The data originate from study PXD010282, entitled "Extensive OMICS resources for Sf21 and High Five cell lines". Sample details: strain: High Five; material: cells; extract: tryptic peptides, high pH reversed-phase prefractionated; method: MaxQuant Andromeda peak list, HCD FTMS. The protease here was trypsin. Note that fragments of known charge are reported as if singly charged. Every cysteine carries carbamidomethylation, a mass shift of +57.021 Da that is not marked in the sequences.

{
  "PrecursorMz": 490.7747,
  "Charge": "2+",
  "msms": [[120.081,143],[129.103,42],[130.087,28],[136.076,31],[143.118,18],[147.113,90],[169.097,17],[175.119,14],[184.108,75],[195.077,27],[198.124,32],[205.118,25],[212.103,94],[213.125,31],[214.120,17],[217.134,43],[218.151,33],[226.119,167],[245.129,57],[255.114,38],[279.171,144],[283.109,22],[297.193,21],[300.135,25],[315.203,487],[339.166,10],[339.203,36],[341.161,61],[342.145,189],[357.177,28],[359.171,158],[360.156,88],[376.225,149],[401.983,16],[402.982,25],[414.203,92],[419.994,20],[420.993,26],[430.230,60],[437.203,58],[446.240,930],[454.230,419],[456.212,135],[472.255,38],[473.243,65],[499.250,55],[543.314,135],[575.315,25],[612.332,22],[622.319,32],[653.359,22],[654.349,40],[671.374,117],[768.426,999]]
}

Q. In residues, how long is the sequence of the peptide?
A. It has 9 residues.

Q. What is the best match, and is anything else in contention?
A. (+42.01)-AVPQLDPAK
Confidence: 99%
Lower-ranked matches: none in contention

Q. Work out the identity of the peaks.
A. {"129.10": "y1-18", "130.09": "y1-17", "147.11": "y1", "213.13": "b2", "218.15": "y2", "297.19": "y3-18", "315.20": "y3", "339.20": "int(PQL)", "357.18": "int(QLD)", "430.23": "y4", "454.23": "int(PQLD)", "543.31": "y5", "622.32": "int(PQLDPA)", "653.36": "y6-18", "654.35": "y6-17", "671.37": "y6", "768.43": "y7"}